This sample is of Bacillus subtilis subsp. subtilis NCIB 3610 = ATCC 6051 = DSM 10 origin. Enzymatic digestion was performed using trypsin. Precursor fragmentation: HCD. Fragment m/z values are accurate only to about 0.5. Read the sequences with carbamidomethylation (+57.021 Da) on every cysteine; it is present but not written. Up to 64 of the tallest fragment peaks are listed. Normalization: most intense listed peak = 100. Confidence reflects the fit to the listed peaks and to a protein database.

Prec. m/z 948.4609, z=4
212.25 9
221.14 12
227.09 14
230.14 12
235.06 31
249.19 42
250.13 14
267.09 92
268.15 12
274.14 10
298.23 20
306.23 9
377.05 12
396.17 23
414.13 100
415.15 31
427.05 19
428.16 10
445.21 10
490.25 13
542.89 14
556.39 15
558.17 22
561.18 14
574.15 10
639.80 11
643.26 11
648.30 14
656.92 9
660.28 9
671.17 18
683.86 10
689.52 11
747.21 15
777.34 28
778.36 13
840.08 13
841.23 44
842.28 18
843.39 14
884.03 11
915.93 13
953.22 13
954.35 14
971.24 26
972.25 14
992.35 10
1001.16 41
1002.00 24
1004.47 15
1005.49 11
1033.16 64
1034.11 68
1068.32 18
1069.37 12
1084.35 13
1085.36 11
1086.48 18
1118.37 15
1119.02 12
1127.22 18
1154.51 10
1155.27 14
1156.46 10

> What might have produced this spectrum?
EHFPEAEMIAGTATAGIPHAALAADHLNLPM(ox)CYVR, 0.99

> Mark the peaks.
267.09 (b2), 274.14 (y2), 414.13 (b3), 415.15 (b3 M+1), 542.89 (b9 2+), 840.08 (b7), 841.23 (y6), 842.28 (y6 M+1), 915.93 (y16 2+), 953.22 (b8-H2O), 954.35 (y7), 971.24 (b8), 972.25 (b8 M+1), 1033.16 (y18 2+), 1068.32 (y8), 1069.37 (y8 M+1), 1084.35 (b9), 1085.36 (b9 M+1), 1155.27 (b10), 1156.46 (b10 M+1)